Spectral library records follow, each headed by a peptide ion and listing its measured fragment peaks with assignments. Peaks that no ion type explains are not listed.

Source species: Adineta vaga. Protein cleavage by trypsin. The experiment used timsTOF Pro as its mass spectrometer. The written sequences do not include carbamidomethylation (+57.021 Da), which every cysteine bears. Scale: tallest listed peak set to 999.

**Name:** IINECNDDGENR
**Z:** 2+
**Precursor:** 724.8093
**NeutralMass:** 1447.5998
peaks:
227.177 | 146 b2
244.094 | 105 int NE
289.163 | 88 y2
341.218 | 370 b3
390.109 | 104 int CND
404.123 | 139 int NEC
470.263 | 141 b4
475.230 | 609 y4
590.252 | 482 y5
602.723 | 209 y10-H2O 2+
603.211 | 192 y10-NH3 2+
611.726 | 550 y10 2+
612.229 | 608 y10 2+ M+1
659.261 | 128 y11-H2O 2+
659.768 | 157 y11-H2O 2+ M+1
668.270 | 156 y11 2+
705.280 | 547 y6
716.299 | 563 parent-NH3 2+
802.295 | 172 y7-NH3
819.322 | 697 y7
859.362 | 159 b7
962.331 | 179 y8-NH3
979.352 | 999 y8
1108.395 | 508 y9
1205.420 | 130 y10-NH3
1222.439 | 928 y10
END
Confidence in the match: 99%

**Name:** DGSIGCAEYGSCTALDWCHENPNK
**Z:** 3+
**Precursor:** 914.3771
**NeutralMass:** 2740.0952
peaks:
242.079 | 106 b3-H2O
260.088 | 121 b3
345.175 | 167 a4
355.159 | 125 b4-H2O
358.206 | 91 y3
361.117 | 56 int CAE
373.173 | 95 b4
418.144 | 78 int GCAE
430.198 | 194 b5
472.254 | 144 y4
572.219 | 187 b6-H2O
590.224 | 326 b6
600.254 | 84 y9 2+
601.296 | 83 y5
643.248 | 130 b7-H2O
661.260 | 155 b7
738.357 | 48 y6
772.298 | 45 b8-H2O
790.308 | 247 b8
857.362 | 70 y14-H2O 2+
894.875 | 478 y15 2+
908.372 | 85 parent-H2O 3+
953.366 | 142 b9
976.410 | 347 y16 2+
1010.382 | 51 b10
1031.932 | 51 y17-H2O 2+
1040.933 | 208 y17 2+
1076.448 | 343 y18 2+
1084.468 | 64 y8
1147.956 | 55 y19-NH3 2+
1156.461 | 427 y19 2+
1176.474 | 55 y20-NH3 2+
1184.976 | 999 y20 2+
1199.483 | 52 y9
END
Confidence in the match: 99%

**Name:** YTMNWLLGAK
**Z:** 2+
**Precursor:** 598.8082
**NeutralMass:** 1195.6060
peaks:
233.098 | 58 int TM
237.126 | 94 a2
246.090 | 44 int MN
265.120 | 89 b2
275.171 | 75 y3
378.149 | 78 b3-H2O
388.257 | 491 y4
414.214 | 134 int NWL
432.173 | 80 int MNW
501.341 | 333 y5
517.277 | 38 y9 2+
527.302 | 68 int NWLL
589.807 | 41 parent-H2O 2+
679.253 | 60 b5-NH3
687.416 | 676 y6
784.444 | 89 y7-NH3
801.464 | 807 y7
915.480 | 91 y8-NH3
932.503 | 999 y8
1033.551 | 454 y9
END
Confidence in the match: 99%